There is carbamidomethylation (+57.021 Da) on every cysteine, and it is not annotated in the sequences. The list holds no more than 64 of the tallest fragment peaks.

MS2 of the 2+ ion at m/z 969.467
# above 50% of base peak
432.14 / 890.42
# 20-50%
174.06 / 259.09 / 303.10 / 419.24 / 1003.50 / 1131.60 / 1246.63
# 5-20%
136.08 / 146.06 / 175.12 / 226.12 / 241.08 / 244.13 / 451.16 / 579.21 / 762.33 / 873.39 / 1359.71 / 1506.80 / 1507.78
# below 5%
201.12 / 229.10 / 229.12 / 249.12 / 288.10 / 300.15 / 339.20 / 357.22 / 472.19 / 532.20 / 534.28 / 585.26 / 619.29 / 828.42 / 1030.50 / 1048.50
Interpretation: [Acetyl]-MEEFLDKLPQMDLMR - 99%
PTMs: acetylation on the N-terminus; Cleavages seen: 11 of 14; Measured neutral mass: 1936.919 Da; Order taken from the database: P9-M11, L13-M14
Marked peaks:
mz,ion
146.06,a1
174.06,b1
175.12,y1
201.12,internal LD-CO
226.12,internal PQ
229.12,internal LD
241.08,internal EE-H2O
244.13,internal DK
259.09,internal EE
303.10,b2
339.20,internal LPQ
357.22,internal LDK
419.24,y3
432.14,b3
472.19,internal PQMD
534.28,y4
579.21,b4
873.39,y7-NH3
890.42,y7
1003.50,y8
1030.50,b8-H2O
1048.50,b8
1131.60,y9
1246.63,y10
1359.71,y11
1506.80,y12

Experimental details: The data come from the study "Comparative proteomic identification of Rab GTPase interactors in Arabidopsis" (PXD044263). This one is from Arabidopsis thaliana. Recorded for this sample: strain: Col-0; material: roots; treatment: naphthyl acetic acid; dose: 5 µM; time: 3 days after treatment (17 days growth); medium: 0.3x Murashige and Skoog, 1% sucrose, liquid; extract: anti-GFP co-immunoprecipitation of crosslinked microsomes. The peptides come from proteins digested with trypsin. Instrument for these spectra: Q Exactive.